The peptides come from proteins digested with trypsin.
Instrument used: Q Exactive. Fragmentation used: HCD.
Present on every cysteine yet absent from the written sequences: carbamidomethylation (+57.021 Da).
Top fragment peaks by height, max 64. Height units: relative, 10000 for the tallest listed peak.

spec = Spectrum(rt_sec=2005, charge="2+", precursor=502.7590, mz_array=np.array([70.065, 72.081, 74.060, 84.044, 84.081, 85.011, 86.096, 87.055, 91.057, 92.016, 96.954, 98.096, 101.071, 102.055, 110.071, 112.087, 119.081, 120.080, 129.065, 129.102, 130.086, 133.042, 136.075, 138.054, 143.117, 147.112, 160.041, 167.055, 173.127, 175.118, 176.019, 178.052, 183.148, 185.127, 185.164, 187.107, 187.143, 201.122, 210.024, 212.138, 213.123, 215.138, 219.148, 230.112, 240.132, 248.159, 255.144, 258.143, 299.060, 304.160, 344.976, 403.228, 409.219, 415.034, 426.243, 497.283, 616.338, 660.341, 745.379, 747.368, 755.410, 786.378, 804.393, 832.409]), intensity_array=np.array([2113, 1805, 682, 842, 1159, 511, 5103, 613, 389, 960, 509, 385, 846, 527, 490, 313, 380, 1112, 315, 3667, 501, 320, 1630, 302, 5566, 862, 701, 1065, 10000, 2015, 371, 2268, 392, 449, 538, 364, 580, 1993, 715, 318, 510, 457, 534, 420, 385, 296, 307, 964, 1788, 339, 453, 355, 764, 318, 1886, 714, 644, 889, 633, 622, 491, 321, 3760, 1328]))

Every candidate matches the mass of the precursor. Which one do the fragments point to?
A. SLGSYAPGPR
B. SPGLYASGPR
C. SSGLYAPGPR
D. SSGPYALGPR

A - SLGSYAPGPR.

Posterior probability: 99%
Peaks accounted for: y1 (175.118), y4 (426.243), y5 (497.283), y6 (660.341), y7 (747.368), y8 (804.393), b2 (201.122), b3 (258.143), y2-17 (255.144), y4-17 (409.219), y8-18 (786.378), b3-18 (240.132), a2 (173.127), imm(P) (70.065), imm(L/I) (86.096), imm(R-17) (112.087), imm(Y) (136.075)